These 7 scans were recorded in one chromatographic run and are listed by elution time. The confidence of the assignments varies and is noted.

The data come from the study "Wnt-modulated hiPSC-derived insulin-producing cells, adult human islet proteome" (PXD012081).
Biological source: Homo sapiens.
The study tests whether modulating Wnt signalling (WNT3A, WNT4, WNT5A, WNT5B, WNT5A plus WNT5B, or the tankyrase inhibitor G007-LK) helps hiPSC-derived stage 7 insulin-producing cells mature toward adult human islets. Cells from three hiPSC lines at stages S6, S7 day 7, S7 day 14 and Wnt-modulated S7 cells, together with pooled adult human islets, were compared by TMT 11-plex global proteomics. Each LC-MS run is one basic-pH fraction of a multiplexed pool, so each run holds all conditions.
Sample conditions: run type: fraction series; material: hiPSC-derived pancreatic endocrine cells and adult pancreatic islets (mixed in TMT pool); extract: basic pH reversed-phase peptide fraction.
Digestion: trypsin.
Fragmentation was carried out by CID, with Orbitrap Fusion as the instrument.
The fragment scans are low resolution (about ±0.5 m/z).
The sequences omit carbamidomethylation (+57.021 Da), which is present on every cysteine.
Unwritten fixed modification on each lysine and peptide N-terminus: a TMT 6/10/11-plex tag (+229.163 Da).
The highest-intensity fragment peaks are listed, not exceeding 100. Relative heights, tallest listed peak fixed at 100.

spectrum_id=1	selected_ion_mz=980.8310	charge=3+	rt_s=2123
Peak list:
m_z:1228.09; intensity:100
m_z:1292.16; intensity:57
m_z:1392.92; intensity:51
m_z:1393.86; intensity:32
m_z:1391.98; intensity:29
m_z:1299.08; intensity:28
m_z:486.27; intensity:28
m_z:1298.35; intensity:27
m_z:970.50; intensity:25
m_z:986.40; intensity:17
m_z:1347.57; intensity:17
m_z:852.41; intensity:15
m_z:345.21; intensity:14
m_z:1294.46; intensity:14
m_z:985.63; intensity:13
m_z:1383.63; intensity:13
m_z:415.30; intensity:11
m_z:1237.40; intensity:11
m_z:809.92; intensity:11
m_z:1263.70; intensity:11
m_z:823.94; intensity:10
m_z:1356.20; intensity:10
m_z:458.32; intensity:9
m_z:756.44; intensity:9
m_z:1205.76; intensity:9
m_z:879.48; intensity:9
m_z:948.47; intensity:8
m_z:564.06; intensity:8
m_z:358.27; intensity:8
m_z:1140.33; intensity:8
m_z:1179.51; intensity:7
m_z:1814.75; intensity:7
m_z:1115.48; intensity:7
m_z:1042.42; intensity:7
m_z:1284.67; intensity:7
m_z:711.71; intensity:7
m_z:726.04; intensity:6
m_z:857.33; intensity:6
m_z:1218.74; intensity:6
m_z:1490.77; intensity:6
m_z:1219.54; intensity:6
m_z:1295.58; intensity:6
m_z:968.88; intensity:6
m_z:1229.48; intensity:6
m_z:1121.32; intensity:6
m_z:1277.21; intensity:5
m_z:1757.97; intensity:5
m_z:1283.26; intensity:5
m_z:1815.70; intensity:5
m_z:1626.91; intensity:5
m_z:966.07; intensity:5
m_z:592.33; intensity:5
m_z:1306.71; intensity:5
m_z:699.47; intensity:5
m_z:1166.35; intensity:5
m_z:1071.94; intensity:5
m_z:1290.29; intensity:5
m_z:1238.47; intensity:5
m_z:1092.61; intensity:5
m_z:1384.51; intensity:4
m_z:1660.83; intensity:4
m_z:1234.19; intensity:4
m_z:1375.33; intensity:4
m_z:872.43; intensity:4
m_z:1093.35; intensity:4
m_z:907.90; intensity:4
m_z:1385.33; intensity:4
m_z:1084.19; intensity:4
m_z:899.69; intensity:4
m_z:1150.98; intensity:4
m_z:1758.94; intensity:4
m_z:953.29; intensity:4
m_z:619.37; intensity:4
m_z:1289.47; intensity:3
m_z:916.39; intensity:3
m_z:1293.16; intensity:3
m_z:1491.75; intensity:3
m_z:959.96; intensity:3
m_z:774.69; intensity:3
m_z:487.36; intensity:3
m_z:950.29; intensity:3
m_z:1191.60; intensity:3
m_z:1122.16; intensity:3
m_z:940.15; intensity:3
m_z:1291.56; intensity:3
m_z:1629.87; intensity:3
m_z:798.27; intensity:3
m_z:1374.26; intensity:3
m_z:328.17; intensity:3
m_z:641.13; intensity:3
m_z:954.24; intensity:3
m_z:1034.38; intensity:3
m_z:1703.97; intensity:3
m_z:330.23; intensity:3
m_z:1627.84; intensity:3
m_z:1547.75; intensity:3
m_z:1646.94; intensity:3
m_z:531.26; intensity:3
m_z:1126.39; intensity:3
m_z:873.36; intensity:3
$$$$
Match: QGAPGASGDRGPP(+15.99)GPVGPP(+15.99)GLTGPAGEP(+15.99)GR
Est. probability: 0.70
Peak identities: y3 (345.21), y5 (531.26), y7 (699.47), y8 (756.44), y9 (857.33), y13 2+ (619.37), y14 (1294.46), y16 (1490.77), y18 (1660.83), y19 (1757.97), y19 2+ (879.48), y20 2+ (907.90), y24 2+ (1115.48), y26 2+ (1179.51), y27 2+ (1228.09), y29 2+ (1292.16), b1 (358.27), b2 (415.30), b3 (486.27), b10 2+ (564.06), b11 2+ (592.33), b16 (1646.94), b16 2+ (823.94), b17 (1703.97), b17 2+ (852.41), b25 2+ (1205.76), b26 2+ (1234.19), b27 2+ (1299.08), b29 2+ (1383.63), y3-NH3 (328.17), b16-NH3 (1629.87), b19-H2O 2+ (948.47), a1 (330.23), a3 (458.32), y10 or b9 (970.50), y21 2+ or b20 2+ (986.40), y28 2+ or b12-NH3 (1263.70), b3 isotope (487.36), y14 isotope (1295.58), y16 isotope (1491.75), y19 isotope (1758.94)

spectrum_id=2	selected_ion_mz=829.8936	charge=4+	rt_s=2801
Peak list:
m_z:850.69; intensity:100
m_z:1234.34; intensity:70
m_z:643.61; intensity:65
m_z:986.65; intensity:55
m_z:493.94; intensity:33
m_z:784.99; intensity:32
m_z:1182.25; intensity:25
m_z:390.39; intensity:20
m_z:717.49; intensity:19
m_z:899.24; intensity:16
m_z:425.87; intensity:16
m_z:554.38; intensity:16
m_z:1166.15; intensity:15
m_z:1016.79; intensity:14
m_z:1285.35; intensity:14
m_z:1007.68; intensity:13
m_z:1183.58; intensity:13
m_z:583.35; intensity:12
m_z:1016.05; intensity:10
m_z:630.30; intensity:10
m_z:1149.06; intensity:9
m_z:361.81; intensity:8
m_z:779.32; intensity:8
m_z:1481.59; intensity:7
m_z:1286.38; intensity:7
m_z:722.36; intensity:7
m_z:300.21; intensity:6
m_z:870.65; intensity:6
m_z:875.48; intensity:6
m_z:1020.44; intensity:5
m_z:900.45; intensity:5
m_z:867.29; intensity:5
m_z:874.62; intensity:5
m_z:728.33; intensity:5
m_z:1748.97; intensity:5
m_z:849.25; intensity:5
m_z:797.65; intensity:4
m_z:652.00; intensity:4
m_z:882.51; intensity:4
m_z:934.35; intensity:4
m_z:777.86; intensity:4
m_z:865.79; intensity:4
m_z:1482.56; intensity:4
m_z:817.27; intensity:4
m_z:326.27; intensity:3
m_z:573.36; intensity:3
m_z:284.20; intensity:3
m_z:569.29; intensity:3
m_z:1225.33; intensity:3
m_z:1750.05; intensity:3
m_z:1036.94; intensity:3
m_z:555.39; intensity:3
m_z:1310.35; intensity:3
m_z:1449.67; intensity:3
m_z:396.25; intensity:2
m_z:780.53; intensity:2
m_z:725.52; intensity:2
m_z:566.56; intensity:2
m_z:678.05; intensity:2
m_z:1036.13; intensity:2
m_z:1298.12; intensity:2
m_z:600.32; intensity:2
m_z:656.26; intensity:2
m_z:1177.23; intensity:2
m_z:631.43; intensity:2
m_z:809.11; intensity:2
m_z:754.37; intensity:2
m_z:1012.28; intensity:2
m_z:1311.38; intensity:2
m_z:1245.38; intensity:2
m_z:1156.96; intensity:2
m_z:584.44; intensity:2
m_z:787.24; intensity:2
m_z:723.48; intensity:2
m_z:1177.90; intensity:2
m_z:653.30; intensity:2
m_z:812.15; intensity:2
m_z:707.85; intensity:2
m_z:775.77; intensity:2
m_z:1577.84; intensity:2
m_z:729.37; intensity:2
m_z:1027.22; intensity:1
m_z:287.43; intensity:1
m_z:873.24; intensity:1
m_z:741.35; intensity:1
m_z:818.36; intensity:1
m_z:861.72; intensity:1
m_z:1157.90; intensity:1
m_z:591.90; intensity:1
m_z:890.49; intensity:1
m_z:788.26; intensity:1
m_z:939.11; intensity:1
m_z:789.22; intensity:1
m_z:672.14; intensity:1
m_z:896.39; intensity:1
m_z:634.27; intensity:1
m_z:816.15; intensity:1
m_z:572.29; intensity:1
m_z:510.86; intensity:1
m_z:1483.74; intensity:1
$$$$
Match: GPP(+15.99)GPAGAP(+15.99)GPQGFQGNPGEP(+15.99)GEP(+15.99)GVSGPM(+15.99)GPR
Est. probability: 0.70
Peak identities: y5 (573.36), y6 (630.30), y7 (717.49), y10 (986.65), y10 2+ (493.94), y13 (1285.35), y13 2+ (643.61), y16 2+ (784.99), y18 2+ (870.65), y23 2+ (1149.06), y25 2+ (1234.34), y27 2+ (1298.12), b4 (554.38), b6 (722.36), b6 2+ (361.81), b7 (779.32), b7 2+ (390.39), b8 (850.69), b8 2+ (425.87), b10 (1020.44), b14 (1449.67), b17 (1748.97), b20 2+ (1016.79), b23 2+ (1166.15), b16-H2O 2+ (809.11), b20-H2O 2+ (1007.68), y6 isotope (631.43), b6 isotope (723.48), y13 isotope (1286.38), b17 isotope (1750.05)

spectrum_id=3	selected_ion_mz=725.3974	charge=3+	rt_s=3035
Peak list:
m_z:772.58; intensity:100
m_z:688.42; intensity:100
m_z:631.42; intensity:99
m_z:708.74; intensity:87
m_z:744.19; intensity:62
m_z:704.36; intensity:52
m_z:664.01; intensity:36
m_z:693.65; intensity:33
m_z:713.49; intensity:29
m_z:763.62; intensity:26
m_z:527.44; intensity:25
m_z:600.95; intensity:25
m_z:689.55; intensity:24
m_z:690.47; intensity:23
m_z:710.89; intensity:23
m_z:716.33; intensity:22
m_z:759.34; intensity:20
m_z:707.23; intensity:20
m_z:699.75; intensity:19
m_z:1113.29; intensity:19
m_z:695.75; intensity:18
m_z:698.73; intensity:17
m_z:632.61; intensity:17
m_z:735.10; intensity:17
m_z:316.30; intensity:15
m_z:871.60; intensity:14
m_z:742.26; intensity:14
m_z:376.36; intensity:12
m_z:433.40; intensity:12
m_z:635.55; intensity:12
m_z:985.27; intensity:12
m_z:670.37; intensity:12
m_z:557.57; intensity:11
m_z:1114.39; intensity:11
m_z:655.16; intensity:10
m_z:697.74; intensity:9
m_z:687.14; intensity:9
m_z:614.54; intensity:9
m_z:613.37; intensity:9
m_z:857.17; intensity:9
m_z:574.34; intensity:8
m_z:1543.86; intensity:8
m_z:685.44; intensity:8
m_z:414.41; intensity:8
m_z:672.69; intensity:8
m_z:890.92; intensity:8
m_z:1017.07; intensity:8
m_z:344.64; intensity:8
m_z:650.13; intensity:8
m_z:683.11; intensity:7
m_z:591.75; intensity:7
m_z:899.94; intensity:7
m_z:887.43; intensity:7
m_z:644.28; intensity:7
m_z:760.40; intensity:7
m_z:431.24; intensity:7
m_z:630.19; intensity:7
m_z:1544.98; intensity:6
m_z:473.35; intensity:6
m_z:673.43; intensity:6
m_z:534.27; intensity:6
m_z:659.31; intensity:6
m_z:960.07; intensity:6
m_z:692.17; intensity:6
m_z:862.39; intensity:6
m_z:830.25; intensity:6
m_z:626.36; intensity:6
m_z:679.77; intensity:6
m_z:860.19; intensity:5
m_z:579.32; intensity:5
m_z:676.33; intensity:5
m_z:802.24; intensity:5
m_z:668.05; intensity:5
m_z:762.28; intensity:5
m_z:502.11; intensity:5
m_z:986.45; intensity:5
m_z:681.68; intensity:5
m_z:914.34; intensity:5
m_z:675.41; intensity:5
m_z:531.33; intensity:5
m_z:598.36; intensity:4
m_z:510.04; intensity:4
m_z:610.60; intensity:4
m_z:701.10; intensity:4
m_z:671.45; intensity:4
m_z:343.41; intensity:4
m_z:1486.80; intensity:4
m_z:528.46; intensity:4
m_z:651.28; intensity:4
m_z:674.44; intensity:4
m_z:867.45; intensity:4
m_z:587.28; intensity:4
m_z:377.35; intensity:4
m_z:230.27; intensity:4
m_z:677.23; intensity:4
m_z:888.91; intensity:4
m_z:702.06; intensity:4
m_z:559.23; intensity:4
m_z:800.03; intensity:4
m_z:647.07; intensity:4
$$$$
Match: LALSQN(+0.98)QQSSGAAGPTGK
Est. probability: 0.75
Competing matches: LALSQ(+0.98)NQQSSGAAGPTGK [0.15]
Same sequence; the site is what is uncertain.
Species: Homo sapiens
Peak identities, assuming the first: y1 (376.36), y2 (433.40), y3 (534.27), y4 (631.42), y4 2+ (316.30), y5 (688.42), y6 (759.34), y8 (887.43), y10 2+ (531.33), y12 2+ (659.31), b1 (343.41), b2 (414.41), b3 (527.44), b4 (614.54), b8 2+ (557.57), b9 2+ (600.95), b12 2+ (708.74), b13 (1486.80), b13 2+ (744.19), b14 (1543.86), b14 2+ (772.58), b16 2+ (871.60), b17 2+ (899.94), y4-H2O (613.37), y5-H2O (670.37), b10-H2O 2+ (635.55), b11-H2O 2+ (664.01), b13-H2O 2+ (735.10), b14-H2O 2+ (763.62), b5 or y6-NH3 (742.26), y1 isotope (377.35), b3 isotope (528.46), y4 isotope (632.61), y5 isotope (689.55), y6 isotope (760.40), b14 isotope (1544.98)

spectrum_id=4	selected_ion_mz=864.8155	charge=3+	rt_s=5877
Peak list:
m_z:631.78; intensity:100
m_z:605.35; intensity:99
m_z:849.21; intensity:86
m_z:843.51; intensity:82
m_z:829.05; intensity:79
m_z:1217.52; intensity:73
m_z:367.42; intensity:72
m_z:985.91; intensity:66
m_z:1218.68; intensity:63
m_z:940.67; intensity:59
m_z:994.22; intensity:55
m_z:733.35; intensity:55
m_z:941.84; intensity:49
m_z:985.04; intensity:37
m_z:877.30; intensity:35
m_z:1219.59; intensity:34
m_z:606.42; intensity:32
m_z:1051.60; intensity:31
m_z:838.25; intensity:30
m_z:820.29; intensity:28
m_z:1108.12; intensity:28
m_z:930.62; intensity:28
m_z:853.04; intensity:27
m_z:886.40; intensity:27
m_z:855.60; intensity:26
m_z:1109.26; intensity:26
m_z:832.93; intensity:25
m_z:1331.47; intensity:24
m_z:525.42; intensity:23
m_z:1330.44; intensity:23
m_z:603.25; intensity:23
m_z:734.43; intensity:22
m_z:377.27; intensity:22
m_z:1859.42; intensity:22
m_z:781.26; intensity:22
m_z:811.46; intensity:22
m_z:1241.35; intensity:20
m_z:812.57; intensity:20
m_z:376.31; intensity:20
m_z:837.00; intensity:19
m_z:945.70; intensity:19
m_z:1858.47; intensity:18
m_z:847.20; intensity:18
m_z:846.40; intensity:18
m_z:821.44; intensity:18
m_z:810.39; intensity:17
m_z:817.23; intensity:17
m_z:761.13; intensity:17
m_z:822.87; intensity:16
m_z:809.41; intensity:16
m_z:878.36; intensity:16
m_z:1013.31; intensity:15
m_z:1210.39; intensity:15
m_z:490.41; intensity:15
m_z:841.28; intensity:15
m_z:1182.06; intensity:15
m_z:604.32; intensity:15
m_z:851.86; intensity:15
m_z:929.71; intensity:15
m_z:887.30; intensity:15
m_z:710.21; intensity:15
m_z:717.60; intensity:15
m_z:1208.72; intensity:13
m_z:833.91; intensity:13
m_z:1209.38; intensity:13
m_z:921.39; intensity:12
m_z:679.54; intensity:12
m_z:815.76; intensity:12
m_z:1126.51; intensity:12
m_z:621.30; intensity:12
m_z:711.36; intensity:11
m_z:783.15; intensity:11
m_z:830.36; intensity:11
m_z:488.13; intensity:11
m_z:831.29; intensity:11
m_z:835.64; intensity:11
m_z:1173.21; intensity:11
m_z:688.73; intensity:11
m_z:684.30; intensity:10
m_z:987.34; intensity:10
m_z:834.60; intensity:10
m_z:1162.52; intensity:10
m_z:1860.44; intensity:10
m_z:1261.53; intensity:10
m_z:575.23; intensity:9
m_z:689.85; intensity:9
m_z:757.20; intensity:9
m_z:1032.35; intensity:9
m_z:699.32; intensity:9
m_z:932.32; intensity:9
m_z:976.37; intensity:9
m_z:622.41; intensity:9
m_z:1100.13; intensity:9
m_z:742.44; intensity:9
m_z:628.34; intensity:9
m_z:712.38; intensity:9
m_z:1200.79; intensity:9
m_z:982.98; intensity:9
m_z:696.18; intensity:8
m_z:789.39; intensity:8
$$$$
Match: FLDQSGPPSGDVNSLDKK via the M+1 peak
Est. probability: 0.98
Calculated mass: 2590.4211 Da
Explained intensity: 31%
Species: Homo sapiens
Order not fixed by the main ion series: Q4-S5, G10-D11, N13-S14, L15-K17
Peak identities: y1 (376.31), y6 (1162.52), y7 (1261.53), y9 2+ (717.60), y10 2+ (761.13), y11 2+ (809.41), y13 2+ (886.40), y15 2+ (994.22), y16 2+ (1051.60), y17 2+ (1108.12), b1 (377.27), b3 (605.35), b5 (820.29), b6 (877.30), b11 (1330.44), b14 2+ (815.76), y3-H2O (830.36), y15-H2O 2+ (985.04), y2 2+ or b4 2+ (367.42), y2 or b4 (733.35), b16 2+ or y14 2+ (929.71), b3 isotope (606.42), b5 isotope (821.44), b6 isotope (878.36), b11 isotope (1331.47)

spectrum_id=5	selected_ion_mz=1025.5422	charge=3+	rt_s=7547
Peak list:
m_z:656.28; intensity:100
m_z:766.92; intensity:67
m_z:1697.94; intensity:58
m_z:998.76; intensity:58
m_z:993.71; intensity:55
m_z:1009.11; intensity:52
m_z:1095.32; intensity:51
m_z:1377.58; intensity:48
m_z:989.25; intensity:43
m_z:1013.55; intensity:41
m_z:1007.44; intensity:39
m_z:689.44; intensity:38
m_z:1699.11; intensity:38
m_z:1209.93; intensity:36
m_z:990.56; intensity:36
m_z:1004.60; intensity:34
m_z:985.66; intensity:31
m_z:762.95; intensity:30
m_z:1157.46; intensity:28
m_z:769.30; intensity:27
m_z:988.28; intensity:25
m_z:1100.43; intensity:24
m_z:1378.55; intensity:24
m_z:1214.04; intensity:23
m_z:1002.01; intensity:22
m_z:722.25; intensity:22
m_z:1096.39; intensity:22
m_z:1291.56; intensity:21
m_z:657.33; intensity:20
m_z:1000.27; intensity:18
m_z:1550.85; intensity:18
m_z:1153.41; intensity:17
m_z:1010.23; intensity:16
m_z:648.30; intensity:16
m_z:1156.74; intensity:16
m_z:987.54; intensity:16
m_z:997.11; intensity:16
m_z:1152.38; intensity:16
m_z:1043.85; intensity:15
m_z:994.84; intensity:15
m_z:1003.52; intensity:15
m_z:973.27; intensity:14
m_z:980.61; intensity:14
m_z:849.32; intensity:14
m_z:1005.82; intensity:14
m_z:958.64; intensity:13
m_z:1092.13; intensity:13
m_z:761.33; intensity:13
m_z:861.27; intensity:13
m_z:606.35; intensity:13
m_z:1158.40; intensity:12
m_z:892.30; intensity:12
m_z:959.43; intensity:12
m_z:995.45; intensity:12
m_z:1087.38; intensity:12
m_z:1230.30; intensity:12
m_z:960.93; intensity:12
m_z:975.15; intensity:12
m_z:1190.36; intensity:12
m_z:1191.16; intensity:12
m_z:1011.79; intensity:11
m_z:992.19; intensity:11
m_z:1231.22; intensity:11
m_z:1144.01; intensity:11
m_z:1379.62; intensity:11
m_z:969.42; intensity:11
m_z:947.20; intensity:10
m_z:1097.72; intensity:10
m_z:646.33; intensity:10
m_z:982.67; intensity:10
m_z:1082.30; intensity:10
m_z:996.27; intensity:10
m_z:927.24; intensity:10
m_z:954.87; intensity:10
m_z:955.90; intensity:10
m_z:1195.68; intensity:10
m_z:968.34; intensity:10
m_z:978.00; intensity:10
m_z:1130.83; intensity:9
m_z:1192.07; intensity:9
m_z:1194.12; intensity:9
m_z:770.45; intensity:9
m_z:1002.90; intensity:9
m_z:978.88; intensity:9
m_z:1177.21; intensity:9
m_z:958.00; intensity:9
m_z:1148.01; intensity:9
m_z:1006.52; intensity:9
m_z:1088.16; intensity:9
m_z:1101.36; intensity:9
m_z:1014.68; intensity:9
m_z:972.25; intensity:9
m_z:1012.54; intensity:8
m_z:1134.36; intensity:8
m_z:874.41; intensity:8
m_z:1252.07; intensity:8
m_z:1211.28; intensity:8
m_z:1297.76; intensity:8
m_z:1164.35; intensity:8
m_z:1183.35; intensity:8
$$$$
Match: ISGVALHDQGQYECQAVNIIGSQK via the M+1 peak
Est. probability: 0.30
Peak identities: y4 (648.30), y5 (761.33), y6 (874.41), b15 2+ (958.64), b16 2+ (993.71), b17 2+ (1043.85), b8-H2O (1004.60)

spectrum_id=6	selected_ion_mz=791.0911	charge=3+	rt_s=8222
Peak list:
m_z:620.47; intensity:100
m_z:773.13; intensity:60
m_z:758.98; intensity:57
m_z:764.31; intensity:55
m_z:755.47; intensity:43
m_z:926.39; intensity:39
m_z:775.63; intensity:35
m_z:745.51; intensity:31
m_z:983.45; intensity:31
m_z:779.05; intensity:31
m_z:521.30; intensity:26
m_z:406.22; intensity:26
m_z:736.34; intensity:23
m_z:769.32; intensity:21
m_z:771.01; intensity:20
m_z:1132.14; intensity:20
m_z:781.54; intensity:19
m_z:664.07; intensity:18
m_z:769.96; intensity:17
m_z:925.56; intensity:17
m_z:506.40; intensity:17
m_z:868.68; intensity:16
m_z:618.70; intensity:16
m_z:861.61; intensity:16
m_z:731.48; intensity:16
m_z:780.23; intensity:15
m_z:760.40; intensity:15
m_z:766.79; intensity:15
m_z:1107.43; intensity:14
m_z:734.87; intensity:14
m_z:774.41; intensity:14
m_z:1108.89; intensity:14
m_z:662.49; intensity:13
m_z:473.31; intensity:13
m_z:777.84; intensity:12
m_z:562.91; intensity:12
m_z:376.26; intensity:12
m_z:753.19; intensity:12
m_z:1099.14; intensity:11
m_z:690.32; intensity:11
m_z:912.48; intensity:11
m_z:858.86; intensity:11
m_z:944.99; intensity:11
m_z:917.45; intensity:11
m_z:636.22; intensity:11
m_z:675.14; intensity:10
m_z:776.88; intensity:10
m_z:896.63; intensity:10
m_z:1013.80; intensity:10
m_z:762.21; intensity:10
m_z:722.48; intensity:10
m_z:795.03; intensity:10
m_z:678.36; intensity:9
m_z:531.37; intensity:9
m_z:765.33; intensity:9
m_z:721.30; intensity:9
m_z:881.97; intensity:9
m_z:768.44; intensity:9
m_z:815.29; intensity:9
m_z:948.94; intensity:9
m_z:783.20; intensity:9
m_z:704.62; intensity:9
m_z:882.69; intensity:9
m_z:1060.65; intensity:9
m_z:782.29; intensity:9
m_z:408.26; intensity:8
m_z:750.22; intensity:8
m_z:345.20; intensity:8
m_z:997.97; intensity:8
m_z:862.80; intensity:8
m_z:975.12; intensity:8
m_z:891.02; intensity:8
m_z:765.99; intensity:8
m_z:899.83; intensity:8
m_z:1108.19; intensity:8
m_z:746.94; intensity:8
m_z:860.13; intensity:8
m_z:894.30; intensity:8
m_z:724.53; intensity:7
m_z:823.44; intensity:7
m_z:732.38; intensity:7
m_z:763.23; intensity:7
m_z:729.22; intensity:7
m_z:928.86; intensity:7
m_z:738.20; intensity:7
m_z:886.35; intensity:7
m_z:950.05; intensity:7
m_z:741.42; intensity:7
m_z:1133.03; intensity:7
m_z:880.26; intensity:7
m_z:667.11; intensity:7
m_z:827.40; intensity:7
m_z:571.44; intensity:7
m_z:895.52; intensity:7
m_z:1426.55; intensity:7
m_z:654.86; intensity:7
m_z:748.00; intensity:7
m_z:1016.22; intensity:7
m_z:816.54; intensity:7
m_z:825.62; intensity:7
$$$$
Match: DLKPVLDSYVFN(+0.98)DGSSR
Est. probability: 0.98
Calculated mass: 2370.2473 Da
Explained intensity: 28%
Species: Homo sapiens
Order not fixed by the main ion series: L2-K3, G14-S16
Peak identities: y4 (406.22), y5 (521.30), y6 (636.22), y7 (783.20), y14 2+ (779.05), b1 (345.20), b3 2+ (408.26), b4 (912.48), b5 2+ (506.40), b6 2+ (562.91), b7 2+ (620.47), b8 2+ (664.07), b9 2+ (745.51), b10 2+ (795.03), b11 2+ (868.68), b12 2+ (926.39), b13 2+ (983.45), b16 2+ (1099.14)

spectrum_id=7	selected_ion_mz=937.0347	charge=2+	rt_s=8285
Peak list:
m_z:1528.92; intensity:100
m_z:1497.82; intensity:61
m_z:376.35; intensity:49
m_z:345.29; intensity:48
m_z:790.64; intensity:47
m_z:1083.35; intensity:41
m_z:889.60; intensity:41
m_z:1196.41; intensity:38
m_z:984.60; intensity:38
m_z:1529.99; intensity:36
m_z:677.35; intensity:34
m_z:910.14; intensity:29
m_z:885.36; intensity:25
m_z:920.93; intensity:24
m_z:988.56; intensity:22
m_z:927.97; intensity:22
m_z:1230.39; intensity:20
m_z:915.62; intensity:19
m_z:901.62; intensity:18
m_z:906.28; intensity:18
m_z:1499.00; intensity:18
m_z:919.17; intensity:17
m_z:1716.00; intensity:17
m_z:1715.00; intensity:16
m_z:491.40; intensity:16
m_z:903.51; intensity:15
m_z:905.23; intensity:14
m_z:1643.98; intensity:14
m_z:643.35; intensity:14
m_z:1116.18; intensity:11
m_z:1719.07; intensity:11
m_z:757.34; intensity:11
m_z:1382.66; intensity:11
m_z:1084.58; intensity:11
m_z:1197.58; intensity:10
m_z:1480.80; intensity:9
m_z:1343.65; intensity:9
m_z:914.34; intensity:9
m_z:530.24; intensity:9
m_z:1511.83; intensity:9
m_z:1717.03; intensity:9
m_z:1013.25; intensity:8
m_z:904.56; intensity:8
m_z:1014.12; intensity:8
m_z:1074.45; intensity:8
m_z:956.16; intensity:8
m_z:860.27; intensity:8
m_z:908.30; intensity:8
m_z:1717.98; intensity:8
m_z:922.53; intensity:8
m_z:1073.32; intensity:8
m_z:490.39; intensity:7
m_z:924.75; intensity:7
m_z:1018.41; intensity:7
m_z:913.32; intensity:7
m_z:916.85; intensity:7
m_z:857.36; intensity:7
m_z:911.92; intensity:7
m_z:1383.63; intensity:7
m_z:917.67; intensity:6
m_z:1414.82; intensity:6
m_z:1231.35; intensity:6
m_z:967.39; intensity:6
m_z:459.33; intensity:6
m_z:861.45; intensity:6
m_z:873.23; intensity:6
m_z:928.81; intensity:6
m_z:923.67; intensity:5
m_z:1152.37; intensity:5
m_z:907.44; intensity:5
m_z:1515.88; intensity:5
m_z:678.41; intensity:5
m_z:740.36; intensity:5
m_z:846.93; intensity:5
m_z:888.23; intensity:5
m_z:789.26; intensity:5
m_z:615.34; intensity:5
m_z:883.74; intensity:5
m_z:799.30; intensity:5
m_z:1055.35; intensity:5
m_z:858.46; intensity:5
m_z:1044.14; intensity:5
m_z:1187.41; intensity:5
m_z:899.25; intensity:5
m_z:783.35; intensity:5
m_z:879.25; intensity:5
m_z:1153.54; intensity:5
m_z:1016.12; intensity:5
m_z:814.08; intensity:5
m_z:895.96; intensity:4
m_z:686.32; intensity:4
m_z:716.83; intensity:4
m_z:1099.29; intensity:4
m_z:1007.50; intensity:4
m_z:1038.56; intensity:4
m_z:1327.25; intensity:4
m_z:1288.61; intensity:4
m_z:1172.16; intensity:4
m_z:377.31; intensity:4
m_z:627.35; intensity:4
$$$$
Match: N(+0.98)NALNQVVLWDK
Est. probability: 0.90
Competing matches: NN(+0.98)ALNQVVLWDK [0.10]
Same sequence; the site is what is uncertain.
Calculated mass: 1872.0511 Da
Explained intensity: 53%
Species: Homo sapiens
Order not fixed by the main ion series: none
Peak identities, assuming the first: y1 (376.35), y2 (491.40), y3 (677.35), y4 (790.64), y5 (889.60), y6 (988.56), y9 (1343.65), y10 (1414.82), y11 (1528.92), b1 (345.29), b2 (459.33), b3 (530.24), b4 (643.35), b5 (757.34), b6 (885.36), b7 (984.60), b8 (1083.35), b10 (1382.66), b11 (1497.82), y11-NH3 (1511.83), b5-NH3 (740.36), b11-NH3 (1480.80), a4 (615.34), prec-H2O 2+ (927.97), y1 isotope (377.31), y3 isotope (678.41), b10 isotope (1383.63), b11 isotope (1499.00), y11 isotope (1529.99)